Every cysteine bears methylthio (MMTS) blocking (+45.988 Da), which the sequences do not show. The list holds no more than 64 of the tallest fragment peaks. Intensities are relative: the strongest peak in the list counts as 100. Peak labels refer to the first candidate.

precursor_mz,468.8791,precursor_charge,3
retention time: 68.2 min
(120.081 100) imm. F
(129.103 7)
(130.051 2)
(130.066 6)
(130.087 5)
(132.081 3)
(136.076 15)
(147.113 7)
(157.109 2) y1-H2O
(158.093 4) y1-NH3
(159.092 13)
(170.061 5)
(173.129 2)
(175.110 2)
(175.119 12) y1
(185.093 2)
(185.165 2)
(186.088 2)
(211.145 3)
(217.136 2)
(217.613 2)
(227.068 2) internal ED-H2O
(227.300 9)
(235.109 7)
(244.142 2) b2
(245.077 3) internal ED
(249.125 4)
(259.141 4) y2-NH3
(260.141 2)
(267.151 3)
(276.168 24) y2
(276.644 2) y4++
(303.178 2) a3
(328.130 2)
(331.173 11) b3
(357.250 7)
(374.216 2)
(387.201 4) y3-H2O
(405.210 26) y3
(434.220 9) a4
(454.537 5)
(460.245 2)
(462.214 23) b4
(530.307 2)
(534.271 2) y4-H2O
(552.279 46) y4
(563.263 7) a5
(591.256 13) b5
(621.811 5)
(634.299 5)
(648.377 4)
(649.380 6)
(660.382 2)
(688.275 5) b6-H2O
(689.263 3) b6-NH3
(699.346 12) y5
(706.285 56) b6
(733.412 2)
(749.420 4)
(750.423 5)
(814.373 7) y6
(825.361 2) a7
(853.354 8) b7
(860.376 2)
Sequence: RSSMEDFFETR (confidence 0.99)
Modified residues: none
Molecular formula: C59H89N17O21S
Theoretical neutral mass: 1403.6140 Da
Matched intensity: 71%
Backbone bonds with an ion: 9 of 10
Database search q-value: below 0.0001

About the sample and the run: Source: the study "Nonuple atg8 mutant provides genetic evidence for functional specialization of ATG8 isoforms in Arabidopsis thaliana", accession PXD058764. Origin (species): Arabidopsis thaliana. The sample: strain: Col-0; material: seedlings, 7-day-old; extract: streptavidin pull-down of biotinylated proteins, on-bead trypsin digest. Digestion protease: trypsin. Recorded with HCD fragmentation (instrument: Orbitrap Exploris 480).